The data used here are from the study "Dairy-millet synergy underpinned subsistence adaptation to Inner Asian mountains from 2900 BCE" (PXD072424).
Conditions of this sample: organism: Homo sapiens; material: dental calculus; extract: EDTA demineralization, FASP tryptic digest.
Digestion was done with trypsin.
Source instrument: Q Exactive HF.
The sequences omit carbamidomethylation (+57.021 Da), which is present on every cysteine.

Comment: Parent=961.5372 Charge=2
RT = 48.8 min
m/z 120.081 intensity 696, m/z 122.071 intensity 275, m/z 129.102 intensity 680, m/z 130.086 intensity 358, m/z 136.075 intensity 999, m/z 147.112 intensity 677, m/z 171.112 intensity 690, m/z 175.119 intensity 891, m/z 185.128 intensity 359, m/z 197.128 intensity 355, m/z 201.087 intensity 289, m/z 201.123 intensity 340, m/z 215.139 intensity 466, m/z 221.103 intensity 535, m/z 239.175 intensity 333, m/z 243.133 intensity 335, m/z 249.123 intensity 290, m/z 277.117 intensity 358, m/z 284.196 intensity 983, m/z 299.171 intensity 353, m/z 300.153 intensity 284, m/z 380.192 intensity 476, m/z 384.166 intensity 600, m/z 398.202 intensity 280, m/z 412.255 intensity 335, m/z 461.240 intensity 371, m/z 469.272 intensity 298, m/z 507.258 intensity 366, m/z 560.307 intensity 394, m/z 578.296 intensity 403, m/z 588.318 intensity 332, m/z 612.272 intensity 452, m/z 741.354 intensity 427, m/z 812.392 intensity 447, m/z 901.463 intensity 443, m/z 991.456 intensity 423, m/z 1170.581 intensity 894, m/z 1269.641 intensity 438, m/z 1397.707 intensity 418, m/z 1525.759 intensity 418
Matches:
- VAIIGAGAVGSTLAYACVTK (0.90)
PTMs: only the fixed ones
Matched intensity: 54%
Bonds covered: 11 of 19
Observed mass: 1921.060 Da
Stretches of unproven order: V1-A2, G5-A6, G7-A8, G10-L13, C17-T19
Labelled peaks:
m/z 129.10: y_1-H2O
m/z 130.09: y_1-NH3
m/z 136.08: imm. Y
m/z 147.11: y_1
m/z 171.11: b_2
m/z 185.13: internal AI
m/z 197.13: internal TL-H2O
m/z 201.12: internal VT
m/z 215.14: internal TL
m/z 284.20: b_3
m/z 299.17: internal IGAG
m/z 507.26: y_4
m/z 578.30: y_5
m/z 741.35: y_6
m/z 812.39: y_7
m/z 1170.58: y_11
m/z 1269.64: y_12
m/z 1397.71: y_14
m/z 1525.76: y_16